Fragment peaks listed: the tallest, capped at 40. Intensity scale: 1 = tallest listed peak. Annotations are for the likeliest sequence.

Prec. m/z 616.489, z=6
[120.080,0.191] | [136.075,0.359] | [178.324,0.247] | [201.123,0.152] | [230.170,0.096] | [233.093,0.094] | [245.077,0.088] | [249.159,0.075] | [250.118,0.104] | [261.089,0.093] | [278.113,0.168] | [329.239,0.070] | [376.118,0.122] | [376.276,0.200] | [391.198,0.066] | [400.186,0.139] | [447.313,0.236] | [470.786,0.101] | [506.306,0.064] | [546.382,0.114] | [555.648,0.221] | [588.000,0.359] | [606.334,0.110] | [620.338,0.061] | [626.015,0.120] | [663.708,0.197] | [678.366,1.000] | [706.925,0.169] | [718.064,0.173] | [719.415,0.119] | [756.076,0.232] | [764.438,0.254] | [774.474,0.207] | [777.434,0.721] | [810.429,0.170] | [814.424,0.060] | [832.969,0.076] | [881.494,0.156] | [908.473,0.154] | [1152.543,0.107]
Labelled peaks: y1 +K[TMT6plex] = 376.276 | y2 +A = 447.313 | y3 +V = 546.382 | y5 +PM = 774.474 | y9++ = 706.925 | y10++ +N[Deamidated] = 764.438 | y11++ +H = 832.969 | y11+++ = 555.648 | y12++ +P = 881.494 | y12+++ = 588.000 | y13+++ +N = 626.015 | y14+++ +I = 663.708 | y15+++ +Y = 718.064 | y16+++ +N = 756.076 | y17+++ +Y = 810.429 | b1 +[TMT6plex]-V = 329.239 | b4 +FSD = 678.366 | b5 +V = 777.434 | b6 +M = 908.473 | b8 +ED = 1152.543 | internal ME-CO = 233.093 | internal ED = 245.077 | internal YN-CO = 250.118 | internal ME = 261.089 | internal YN = 278.113 | internal MED = 376.118 | internal LYN = 391.198 | imm F = 120.080 | imm Y = 136.075 | intact tag = 230.170
Call: [TMT6plex]-VFSDVMEDLYNYINPHN[Deamidated]GK[TMT6plex]HSPMVAK[TMT6plex]
Reliability: 0.95
Lower-ranked matches: -
Chemical formula: C158[13C]12H260N37[15N]3O47S2; Monoisotopic mass: 3692.8940 Da; Intensity explained: 85%; Backbone bonds with an ion: 18 of 25; From protein: Ribonucleoside-diphosphate reductase large subunit (RRM1, P23921); Species: Homo sapiens

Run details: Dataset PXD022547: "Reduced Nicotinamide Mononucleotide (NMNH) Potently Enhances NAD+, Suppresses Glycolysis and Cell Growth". Origin (species): Homo sapiens. Recorded for this sample: material: cultured cells. Digestion enzyme: trypsin. MS instrument: Orbitrap Fusion Lumos | fragmentation: HCD.